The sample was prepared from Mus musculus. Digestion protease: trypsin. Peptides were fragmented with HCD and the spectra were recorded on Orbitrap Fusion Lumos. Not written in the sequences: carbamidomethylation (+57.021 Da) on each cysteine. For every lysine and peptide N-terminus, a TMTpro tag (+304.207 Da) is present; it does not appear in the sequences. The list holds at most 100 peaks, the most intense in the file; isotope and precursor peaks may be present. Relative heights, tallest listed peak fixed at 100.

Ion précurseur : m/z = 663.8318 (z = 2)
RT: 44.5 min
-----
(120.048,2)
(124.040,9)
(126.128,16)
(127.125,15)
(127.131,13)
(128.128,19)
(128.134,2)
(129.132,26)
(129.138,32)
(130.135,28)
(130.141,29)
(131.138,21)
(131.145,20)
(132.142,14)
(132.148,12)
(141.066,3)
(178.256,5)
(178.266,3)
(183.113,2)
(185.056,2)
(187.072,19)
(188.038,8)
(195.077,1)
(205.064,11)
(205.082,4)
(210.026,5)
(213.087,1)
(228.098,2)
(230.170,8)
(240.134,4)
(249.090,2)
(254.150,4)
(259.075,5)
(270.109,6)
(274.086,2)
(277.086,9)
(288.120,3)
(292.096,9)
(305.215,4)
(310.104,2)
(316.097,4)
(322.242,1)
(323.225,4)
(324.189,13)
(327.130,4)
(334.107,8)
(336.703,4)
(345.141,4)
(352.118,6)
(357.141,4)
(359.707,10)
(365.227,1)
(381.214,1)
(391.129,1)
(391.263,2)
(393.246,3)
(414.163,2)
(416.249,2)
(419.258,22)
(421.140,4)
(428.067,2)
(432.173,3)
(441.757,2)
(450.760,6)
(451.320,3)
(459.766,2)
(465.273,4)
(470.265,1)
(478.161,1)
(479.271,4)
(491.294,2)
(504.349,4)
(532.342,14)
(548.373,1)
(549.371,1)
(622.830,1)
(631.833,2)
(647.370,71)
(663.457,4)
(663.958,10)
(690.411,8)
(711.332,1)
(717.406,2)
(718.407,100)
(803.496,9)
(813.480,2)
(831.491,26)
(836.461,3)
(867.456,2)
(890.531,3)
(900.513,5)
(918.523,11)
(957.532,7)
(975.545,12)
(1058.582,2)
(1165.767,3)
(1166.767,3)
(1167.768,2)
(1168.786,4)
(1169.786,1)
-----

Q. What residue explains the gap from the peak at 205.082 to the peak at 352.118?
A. The spacing of 147.036 matches methionine (M) with oxidation, whose residue mass is 147.035.

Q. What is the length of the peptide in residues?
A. It contains 10 residues.

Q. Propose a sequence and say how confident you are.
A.
1. NIDALSGM[+15.9949]EG	near certain

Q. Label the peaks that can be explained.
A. y2 at 205.082 | y3 at 352.118 | b1 at 419.258 | b2 at 532.342 | b3 at 647.370 | b4 at 718.407 | b5 at 831.491 | b6 at 918.523 | b7 at 975.545 | y2-H2O at 187.072 | y3-CH4SO at 288.120 | y3-H2O at 334.107 | y4-CH4SO at 345.141 | y4-H2O at 391.129 | y5-CH4SO at 432.173 | y5-H2O at 478.161 | b5-H2O at 813.480 | b6-H2O at 900.513 | b7-H2O at 957.532 | b8-CH4SO at 1058.582 | a1 at 391.263 | a2 at 504.349 | a4 at 690.411 | a5 at 803.496 | a6 at 890.531 | precursor-CH4SO²⁺ at 631.833 | internal GM[+15.9949] at 205.064 | internal M[+15.9949]E-CO at 249.090 | internal M[+15.9949]E-H2O at 259.075 | internal SGM[+15.9949]-H2O at 274.086 | internal M[+15.9949]E at 277.086 | internal SGM[+15.9949] at 292.096 | internal SGM[+15.9949]E at 421.140 | intact tag at 305.215 | reporter at 126.128 | reporter at 127.125 | reporter at 127.131 | reporter at 128.128 | reporter at 128.134 | reporter at 129.132 | reporter at 129.138 | reporter at 130.135 | reporter at 130.141 | reporter at 131.138 | reporter at 131.145 | reporter at 132.142 | reporter at 132.148